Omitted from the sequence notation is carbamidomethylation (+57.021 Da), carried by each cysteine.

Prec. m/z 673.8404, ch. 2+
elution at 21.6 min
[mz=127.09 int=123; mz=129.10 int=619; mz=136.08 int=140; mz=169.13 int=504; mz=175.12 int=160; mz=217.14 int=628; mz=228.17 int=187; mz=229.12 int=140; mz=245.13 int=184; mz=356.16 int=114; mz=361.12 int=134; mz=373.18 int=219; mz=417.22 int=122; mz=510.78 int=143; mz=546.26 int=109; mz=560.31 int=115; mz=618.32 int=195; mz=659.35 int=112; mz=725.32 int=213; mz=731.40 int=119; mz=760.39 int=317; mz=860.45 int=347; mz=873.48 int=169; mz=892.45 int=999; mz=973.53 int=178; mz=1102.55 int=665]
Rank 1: LMGGDITLENQR (secure)
Mods: none | Elemental formula: C55H95N17O20S | Precursor mass error: +0.2 ppm | Intensity explained: 37% | Bond coverage: 7 of 11 | Neutral mass: 1345.666 Da | Order not shown by the fragments: L1-M2, G3-D5, N10-Q11
Peak annotations: y1 at 175.12 | a2 at 217.14 | b2 at 245.13 | int. MGGD at 361.12 | y3 at 417.22 | y4 at 546.26 | y5 at 659.35 | y6 at 760.39 | y7 at 873.48 | y10 at 1102.55

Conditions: The sample: material: biological traces on historical clothing; extract: SDS-PAGE single band, trypsin digest. The protein sample was treated with trypsin for digestion. Acquired on Orbitrap Astral.